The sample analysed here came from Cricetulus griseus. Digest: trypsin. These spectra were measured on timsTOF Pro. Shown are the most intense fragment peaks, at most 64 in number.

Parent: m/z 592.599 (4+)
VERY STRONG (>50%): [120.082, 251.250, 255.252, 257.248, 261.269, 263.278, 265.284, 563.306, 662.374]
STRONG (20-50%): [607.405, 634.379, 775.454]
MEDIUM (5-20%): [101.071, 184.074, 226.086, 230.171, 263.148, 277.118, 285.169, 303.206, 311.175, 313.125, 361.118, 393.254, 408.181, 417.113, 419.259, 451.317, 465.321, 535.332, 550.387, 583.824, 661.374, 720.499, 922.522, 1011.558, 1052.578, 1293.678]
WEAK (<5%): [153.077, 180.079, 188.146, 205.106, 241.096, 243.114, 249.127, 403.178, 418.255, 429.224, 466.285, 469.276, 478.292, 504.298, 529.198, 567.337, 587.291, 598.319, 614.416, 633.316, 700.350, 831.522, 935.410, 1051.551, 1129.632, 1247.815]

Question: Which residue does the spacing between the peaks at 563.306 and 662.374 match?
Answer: The two peaks differ by 99.068; this matches valine (V), residue mass 99.068.

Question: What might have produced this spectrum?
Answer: [TMTpro]-NSGVLFENQLLQIGVK[TMTpro]
ID confidence: almost certain, 99%

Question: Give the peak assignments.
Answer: 120.082 (immonium F), 662.374 (b4), 563.306 (b3), 607.405 (y3), 775.454 (b5), 634.379 (a4), 451.317 (y1), 550.387 (y2), 1293.678 (b9), 419.259 (b1), 720.499 (y4), 101.071 (immonium Q), 922.522 (b6), 478.292 (a2), 469.276 (internal NQLL), 1051.551 (b7), 831.522 (y5-NH3)

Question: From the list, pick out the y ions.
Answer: y1, y2, y3 and y4.

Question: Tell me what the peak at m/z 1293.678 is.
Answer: The peak at m/z 1293.678 is b9: the first 9 residues (NSGVLFENQ), charge 1+.

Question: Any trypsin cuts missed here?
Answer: No missed cleavages.

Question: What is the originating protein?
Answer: AP-2 complex subunit alpha (Ap2a1, A0A8C2QD33), residues 751 to 766; number of other genes with the same peptide: 1.